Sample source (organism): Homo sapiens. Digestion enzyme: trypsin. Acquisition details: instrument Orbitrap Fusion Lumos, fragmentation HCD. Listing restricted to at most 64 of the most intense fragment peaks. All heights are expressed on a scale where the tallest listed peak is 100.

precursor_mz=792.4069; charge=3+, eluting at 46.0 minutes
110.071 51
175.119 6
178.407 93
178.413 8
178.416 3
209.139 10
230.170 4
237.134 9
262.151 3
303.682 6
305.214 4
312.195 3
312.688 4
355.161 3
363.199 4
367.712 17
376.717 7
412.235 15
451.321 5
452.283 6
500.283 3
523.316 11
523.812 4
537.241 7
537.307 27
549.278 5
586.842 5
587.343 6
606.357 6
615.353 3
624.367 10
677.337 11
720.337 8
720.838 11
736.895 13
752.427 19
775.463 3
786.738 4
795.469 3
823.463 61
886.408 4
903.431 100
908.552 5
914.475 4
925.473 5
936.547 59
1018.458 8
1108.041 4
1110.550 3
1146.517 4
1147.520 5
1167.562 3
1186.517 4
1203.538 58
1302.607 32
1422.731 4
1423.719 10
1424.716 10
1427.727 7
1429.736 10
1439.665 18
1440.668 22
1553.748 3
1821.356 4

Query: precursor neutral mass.
From (m/z − 1.00728) × 3 we get 2374.199 Da.

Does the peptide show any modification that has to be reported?
Yes. The peptide carries the following: a TMTpro tag on the N-terminus.

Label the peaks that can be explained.
y1 +R	175.119
y2 +S	262.151
y3 +T	363.199
y4 +W	549.278
y5 +Q	677.337
y7 +PE	903.431
y8 +D	1018.458
y9 +Q	1146.517
y10 +G	1203.538
y11 +V	1302.607
y12 +H	1439.665
y12 2+	720.337
b1 +(tmtpro)-F	452.283
b2 +A	523.316
b3 +T	624.367
b4 +Q	752.427
b5 +A	823.463
b6 +I	936.547
b7 2+ +H	537.307
b8 2+ +V	586.842
b9 2+ +G	615.353
b11 2+ +QD	736.895
y7-NH3	886.408
y10-NH3	1186.517
b3-H2O	606.357
a5	795.469
a6	908.552
precursor-NH3 3+	786.738
int(HV-CO)	209.139
int(HV)	237.134
int(PEQ)	355.161
imm H	110.071
tag ion	305.214
b8 2+ isotope	587.343
y12 2+ isotope	720.838
y9 isotope	1147.520
y12 isotope	1440.668

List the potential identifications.
(tmtpro)-FATQAIHVGQDPEQWTSR
Confidence in the match: 99%
Also possible: none in contention

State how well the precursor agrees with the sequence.
theoretical_mz=792.4070; error=-0.1 ppm.